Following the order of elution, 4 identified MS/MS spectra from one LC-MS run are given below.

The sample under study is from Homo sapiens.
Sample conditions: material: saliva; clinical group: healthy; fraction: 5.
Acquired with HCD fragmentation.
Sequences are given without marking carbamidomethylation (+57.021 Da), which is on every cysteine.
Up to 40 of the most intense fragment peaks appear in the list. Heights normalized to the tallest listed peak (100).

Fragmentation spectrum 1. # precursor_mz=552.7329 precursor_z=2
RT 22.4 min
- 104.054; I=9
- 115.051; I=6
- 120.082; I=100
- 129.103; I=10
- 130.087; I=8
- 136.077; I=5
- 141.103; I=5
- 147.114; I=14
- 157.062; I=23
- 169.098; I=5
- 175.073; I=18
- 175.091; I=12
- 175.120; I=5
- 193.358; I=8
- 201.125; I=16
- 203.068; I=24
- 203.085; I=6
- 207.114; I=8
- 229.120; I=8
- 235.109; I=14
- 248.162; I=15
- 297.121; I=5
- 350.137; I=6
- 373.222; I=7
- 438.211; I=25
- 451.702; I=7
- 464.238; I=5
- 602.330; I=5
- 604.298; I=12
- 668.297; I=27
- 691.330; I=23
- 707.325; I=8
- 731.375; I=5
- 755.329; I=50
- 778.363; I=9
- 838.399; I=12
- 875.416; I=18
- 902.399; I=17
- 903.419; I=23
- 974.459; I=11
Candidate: SDFSGM(ox)SETK (near certain)
Calculated monoisotopic mass: 1103.4441 Da
Precursor error: +6.5 ppm
Cleavages seen: 6 of 9
Precursor neutral mass: 1103.451 Da
Marked peaks: [(147.11, "y1"), (248.16, "y2"), (464.24, "y4"), (668.30, "y6"), (755.33, "y7"), (902.40, "y8"), (451.70, "y8^2"), (203.07, "b2"), (350.14, "b3"), (129.10, "y1-H2O"), (130.09, "y1-NH3"), (604.30, "y6-CH4SO"), (691.33, "y7-CH4SO"), (838.40, "y8-CH4SO"), (175.07, "a2"), (207.11, "int FS-CO"), (235.11, "int FS"), (104.05, "imm M"), (120.08, "imm F")]

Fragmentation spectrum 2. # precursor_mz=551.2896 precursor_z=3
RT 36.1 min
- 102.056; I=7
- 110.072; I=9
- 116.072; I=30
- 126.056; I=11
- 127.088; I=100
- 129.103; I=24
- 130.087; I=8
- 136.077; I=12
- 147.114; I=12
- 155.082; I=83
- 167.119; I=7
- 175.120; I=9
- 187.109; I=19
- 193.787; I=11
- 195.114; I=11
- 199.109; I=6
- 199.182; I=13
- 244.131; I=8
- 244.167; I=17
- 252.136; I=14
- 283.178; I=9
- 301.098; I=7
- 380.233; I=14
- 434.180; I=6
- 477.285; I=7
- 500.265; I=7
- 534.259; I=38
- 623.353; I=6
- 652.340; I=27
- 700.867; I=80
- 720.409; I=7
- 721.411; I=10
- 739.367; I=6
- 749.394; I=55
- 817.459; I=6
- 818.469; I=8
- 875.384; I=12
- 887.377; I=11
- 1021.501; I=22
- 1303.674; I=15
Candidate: GPPPPGKPQGPPPQ(deam)GDK (very likely); GPPPPGKPQ(deam)GPPPQGDK (long shot)
The fragments leave the site open.
Calculated monoisotopic mass: 1650.8366 Da
Precursor error: +6.3 ppm
Cleavages seen: 6 of 16
Precursor neutral mass: 1650.847 Da
Marked peaks, taking the likeliest candidate: [(147.11, "y1"), (739.37, "y7"), (1021.50, "y10"), (1303.67, "y13"), (652.34, "y13^2"), (700.87, "y14^2"), (749.39, "y15^2"), (155.08, "b2"), (252.14, "b3"), (129.10, "y1-H2O"), (130.09, "y1-NH3"), (244.13, "y2-H2O"), (127.09, "a2"), (167.12, "int PP-CO"), (195.11, "int PP"), (283.18, "int PGK"), (380.23, "int PPGK"), (477.29, "int PPPGK")]

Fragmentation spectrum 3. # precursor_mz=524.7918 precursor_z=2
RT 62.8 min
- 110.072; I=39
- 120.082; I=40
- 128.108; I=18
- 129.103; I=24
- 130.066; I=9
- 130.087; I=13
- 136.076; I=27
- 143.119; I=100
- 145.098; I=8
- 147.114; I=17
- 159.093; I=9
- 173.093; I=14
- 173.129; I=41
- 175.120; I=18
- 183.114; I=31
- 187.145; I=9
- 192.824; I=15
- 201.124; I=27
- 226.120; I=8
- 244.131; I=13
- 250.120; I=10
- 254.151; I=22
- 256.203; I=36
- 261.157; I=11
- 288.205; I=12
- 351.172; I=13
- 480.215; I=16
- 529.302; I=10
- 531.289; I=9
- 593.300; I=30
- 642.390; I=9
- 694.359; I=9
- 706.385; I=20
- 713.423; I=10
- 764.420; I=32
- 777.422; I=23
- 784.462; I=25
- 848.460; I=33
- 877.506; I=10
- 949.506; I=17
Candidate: VTAALLEM(ox)GK (near certain)
Calculated monoisotopic mass: 1047.5634 Da
Precursor error: +5.3 ppm
Cleavages seen: 8 of 9
Precursor neutral mass: 1047.569 Da
Marked peaks: [(147.11, "y1"), (351.17, "y3"), (480.22, "y4"), (593.30, "y5"), (706.39, "y6"), (777.42, "y7"), (848.46, "y8"), (949.51, "y9"), (201.12, "b2"), (129.10, "y1-H2O"), (130.09, "y1-NH3"), (529.30, "y5-CH4SO"), (642.39, "y6-CH4SO"), (713.42, "y7-CH4SO"), (784.46, "y8-CH4SO"), (183.11, "b2-H2O"), (254.15, "b3-H2O"), (173.13, "a2"), (226.12, "int TAA-H2O"), (244.13, "int TAA")]

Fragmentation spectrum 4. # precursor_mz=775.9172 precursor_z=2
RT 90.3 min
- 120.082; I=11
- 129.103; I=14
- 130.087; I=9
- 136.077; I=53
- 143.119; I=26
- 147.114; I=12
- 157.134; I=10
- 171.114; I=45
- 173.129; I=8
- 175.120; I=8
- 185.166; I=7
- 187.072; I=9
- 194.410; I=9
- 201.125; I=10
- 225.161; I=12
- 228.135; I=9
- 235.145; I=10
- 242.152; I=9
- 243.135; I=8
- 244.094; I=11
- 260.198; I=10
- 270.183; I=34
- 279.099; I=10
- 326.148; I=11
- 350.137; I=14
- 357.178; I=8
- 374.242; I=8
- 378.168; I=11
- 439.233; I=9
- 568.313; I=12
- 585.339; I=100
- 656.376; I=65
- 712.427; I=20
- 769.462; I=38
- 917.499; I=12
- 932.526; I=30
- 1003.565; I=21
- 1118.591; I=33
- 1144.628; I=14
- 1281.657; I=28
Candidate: GLVYDAYLAPNNLK (near certain)
Calculated monoisotopic mass: 1549.8140 Da
Precursor error: +3.7 ppm
Cleavages seen: 11 of 13
Precursor neutral mass: 1549.820 Da
Marked peaks: [(147.11, "y1"), (260.20, "y2"), (374.24, "y3"), (585.34, "y5"), (656.38, "y6"), (769.46, "y7"), (932.53, "y8"), (1003.57, "y9"), (1118.59, "y10"), (1281.66, "y11"), (171.11, "b2"), (270.18, "b3"), (129.10, "y1-H2O"), (130.09, "y1-NH3"), (568.31, "y5-NH3"), (143.12, "a2"), (187.07, "int DA"), (228.14, "int NL"), (279.10, "int YD"), (326.15, "int PNN"), (350.14, "int YDA"), (378.17, "int VYD"), (439.23, "int PNNL"), (136.08, "imm Y")]